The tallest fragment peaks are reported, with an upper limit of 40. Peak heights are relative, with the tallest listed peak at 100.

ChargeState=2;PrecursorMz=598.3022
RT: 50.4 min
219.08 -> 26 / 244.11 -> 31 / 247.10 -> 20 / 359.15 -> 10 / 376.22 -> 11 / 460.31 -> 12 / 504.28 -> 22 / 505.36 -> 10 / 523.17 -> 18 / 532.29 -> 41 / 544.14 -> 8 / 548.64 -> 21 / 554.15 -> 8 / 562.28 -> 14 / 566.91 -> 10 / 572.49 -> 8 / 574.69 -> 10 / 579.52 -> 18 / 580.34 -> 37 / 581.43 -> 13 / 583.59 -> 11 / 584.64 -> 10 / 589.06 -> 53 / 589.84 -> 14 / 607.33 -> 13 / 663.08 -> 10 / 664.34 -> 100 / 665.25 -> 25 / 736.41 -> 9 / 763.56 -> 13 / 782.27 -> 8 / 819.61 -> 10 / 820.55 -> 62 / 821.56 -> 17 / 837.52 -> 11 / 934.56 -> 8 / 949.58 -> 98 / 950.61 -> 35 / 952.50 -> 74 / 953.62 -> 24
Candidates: {"VFEGVGFTDPK": 0.99}
Mods: none
Elemental formula: C56H82N12O17
Backbone bonds with an ion: 8 of 10
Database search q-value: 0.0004
Source protein: Beta-galactosidase (SAMN02745229_02533, A0A1M5ZPK9)
Taxon: Butyrivibrio fibrisolvens
Residues whose order the peaks leave open: V1-F2, P10-K11
Fragment assignments:
y2	244.11
y3	359.15
y4	460.31
y5	607.33
y6	664.34
y7	763.56
y8	820.55
y9	949.58
b2	247.10
b3	376.22
b5	532.29
b7	736.41
b8	837.52
b9	952.50
b6-NH3	572.49
b9-H2O	934.56
a2	219.08
precursor-H2O++	589.06
y6 M+1	665.25
y8 M+1	821.56
y9 M+1	950.61
b9 M+1	953.62

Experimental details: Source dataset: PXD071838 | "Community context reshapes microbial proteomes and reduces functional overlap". For digestion, trypsin was used. Precursors were fragmented using CID. Fragment tolerance: 0.5 m/z.